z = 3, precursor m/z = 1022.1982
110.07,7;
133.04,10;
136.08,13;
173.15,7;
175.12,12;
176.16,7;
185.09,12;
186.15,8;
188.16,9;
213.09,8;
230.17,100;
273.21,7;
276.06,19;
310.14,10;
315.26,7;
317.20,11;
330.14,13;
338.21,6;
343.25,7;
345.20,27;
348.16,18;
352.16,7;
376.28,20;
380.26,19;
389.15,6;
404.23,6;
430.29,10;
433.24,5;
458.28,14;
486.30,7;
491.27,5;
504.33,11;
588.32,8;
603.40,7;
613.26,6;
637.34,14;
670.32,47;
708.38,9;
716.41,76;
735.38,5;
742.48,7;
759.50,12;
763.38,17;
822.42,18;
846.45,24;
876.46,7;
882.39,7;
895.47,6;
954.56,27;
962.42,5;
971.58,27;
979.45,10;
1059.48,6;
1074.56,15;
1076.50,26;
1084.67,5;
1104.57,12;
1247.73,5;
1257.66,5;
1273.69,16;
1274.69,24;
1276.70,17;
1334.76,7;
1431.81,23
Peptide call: [+229.1629]-SSSTGNLLDK[+229.1629]DDLALPPPDYGTSSR
Confidence in the match: 99%
Monoisotopic mass: 3063.5766 Da
Precursor mass error: -1.3 ppm
Matched intensity: 36%
Protein match: BAR/IMD domain-containing adapter protein 2 (Baiap2, Q8BKX1)
Taxon: Mus musculus
Neutral mass: 3063.573 Da
Peak labels: 230.17 (tag ion), 670.32 (y6), 1076.50 (y10), 846.45 (b12 2+), 763.38 (b6), 136.08 (imm Y), 175.12 (y1), 1104.57 (b9), 317.20 (b1), 310.14 (int(PPD)), 979.45 (y9), 588.32 (int(DK[+229.1629]D)), 882.39 (y8), 876.46 (b7), 1059.48 (y10-NH3), 404.23 (b2), 735.38 (a6), 491.27 (b3), 962.42 (y9-NH3)

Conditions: The sample originates from Mus musculus. Sample conditions: strain: C57BL/6J background; material: hippocampus; time: postnatal day 20; extract: total proteome (phospho-enrichment flow-through), high-pH reversed-phase fraction; tmt mix: 5 control and 5 Ndr1/2 double knockout hippocampi; fraction: high-pH fraction 4. Protease: trypsin. Precursors were fragmented using HCD; instrument: Orbitrap Eclipse.